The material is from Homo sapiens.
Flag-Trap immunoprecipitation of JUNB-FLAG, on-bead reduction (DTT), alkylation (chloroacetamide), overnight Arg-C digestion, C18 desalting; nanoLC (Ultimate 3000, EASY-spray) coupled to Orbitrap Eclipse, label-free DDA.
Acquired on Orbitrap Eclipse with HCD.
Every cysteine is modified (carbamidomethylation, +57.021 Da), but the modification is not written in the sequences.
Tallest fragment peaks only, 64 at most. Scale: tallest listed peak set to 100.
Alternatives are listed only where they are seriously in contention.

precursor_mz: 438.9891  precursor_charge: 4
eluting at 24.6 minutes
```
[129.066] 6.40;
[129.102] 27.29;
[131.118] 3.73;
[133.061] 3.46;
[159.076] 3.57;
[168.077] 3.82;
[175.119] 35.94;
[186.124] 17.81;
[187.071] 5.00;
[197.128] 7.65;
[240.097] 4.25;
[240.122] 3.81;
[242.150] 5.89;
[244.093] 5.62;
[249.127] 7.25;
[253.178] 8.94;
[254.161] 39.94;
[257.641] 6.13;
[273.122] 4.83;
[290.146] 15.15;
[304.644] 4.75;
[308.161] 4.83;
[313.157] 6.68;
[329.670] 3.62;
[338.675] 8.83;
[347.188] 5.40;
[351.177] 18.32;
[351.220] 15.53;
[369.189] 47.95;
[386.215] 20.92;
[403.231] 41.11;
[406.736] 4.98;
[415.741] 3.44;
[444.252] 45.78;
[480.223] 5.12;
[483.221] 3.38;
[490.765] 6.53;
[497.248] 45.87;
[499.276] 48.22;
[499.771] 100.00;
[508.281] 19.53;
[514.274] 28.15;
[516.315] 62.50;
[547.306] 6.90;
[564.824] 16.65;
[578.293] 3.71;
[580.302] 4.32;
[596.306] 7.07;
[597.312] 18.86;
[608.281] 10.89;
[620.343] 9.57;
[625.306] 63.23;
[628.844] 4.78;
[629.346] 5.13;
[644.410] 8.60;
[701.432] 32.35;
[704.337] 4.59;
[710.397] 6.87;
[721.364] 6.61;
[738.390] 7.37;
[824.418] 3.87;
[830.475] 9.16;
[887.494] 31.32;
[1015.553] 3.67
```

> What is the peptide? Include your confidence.
RPDQQLQGEGKIIDR (confidence 0.99)

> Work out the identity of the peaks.
175.12 is y1 | 290.15 is y2 | 403.23 is y3 | 516.32 is y4 | 644.41 is y5 | 701.43 is y6 | 351.22 is y6^2+ | 830.48 is y7 | 415.74 is y7^2+ | 887.49 is y8 | 444.25 is y8^2+ | 1015.55 is y9 | 508.28 is y9^2+ | 564.82 is y10^2+ | 254.16 is b2 | 369.19 is b3 | 497.25 is b4 | 249.13 is b4^2+ | 625.31 is b5 | 313.16 is b5^2+ | 738.39 is b6 | 273.12 is y2-NH3 | 406.74 is y7-H2O^2+ | 499.28 is y9-H2O^2+ | 499.77 is y9-NH3^2+ | 620.34 is y11-NH3^2+ | 351.18 is b3-H2O | 480.22 is b4-NH3 | 240.12 is b4-H2O^2+ | 608.28 is b5-NH3 | 304.64 is b5-NH3^2+ | 721.36 is b6-NH3 | 597.31 is a5 | 710.40 is a6 | 159.08 is int. GE-CO | 186.12 is int. GK | 187.07 is int. GE | 242.15 is int. QL | 244.09 is int. DQ

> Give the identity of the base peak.
m/z 499.771 corresponds to y9-NH3^2+, i.e. the last 9 residues (QGEGKIIDR), charge 2+ after loss of ammonia.

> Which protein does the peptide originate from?
SERPINE1 mRNA-binding protein 1 (SERBP1, Q8NC51), residues 112 to 126.